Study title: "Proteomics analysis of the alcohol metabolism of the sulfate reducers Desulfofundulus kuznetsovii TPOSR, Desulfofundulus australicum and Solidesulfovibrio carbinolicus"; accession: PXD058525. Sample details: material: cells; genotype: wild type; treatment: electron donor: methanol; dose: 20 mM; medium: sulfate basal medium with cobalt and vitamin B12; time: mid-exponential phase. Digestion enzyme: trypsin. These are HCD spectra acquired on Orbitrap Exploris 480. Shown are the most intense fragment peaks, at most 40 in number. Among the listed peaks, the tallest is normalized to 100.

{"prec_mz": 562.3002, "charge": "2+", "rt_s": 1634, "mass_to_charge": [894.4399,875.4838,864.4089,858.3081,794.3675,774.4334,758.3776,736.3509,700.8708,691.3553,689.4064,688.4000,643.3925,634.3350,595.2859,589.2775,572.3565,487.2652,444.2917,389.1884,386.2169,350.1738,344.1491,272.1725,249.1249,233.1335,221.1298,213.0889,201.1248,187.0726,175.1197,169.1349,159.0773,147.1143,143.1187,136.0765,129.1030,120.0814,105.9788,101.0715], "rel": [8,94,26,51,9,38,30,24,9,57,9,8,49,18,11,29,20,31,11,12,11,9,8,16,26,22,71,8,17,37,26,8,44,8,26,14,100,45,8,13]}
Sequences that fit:
1. TFTMAQVVAR, 0.90
PTMs: none; Molecular formula: C49H82N14O14S; Calculated monoisotopic mass: 1122.5856 Da; Intensity explained: 38%; Bond coverage: 6 of 9; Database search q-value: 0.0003; Observed mass: 1122.586 Da
Fragment annotation: imm Q 101.0715, imm F 120.0814, y1 175.1197, a2 221.1298, b2 249.1249, b3 350.1738, y4 444.2917, y5 572.3565, y6 643.3925, y7 774.4334, y8 875.4838